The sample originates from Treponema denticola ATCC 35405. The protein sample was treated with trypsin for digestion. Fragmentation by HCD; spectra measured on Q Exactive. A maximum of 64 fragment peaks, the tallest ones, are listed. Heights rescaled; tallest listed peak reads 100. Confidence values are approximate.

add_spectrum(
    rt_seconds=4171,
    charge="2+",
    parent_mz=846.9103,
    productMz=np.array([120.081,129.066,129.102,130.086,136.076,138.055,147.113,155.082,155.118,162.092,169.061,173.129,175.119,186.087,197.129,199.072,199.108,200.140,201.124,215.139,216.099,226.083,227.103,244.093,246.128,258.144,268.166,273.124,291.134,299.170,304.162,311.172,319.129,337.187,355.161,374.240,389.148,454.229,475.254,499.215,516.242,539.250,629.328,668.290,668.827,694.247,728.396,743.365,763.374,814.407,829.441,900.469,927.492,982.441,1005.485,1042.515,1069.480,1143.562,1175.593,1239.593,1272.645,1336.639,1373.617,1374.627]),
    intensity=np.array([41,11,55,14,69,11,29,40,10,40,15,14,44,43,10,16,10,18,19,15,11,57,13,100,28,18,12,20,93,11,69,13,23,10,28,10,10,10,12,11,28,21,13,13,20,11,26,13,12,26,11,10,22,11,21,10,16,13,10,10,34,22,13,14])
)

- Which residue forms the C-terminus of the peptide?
  K, that is, lysine.

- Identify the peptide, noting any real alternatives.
  ENIPGLSSNLESM[Oxidation]TGK
Confidence: secure, 99%

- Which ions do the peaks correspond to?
  129.10: y1-H2O+; 130.09: y1-NH3+; 147.11: y1+; 216.10: a2+; 226.08: b2-H2O+; 244.09: b2+; 258.14: GLS internal; 268.17: IPG internal; 454.23: b4+; 475.25: y5-CH4SO+; 539.25: y5+; 668.29: y6+; 668.83: y13++; 763.37: y7-H2O+; 982.44: y9+; 1005.49: y10-CH4SO+; 1069.48: y10+; 1175.59: y12-CH4SO+; 1239.59: y12+; 1272.65: y13-CH4SO+; 1336.64: y13+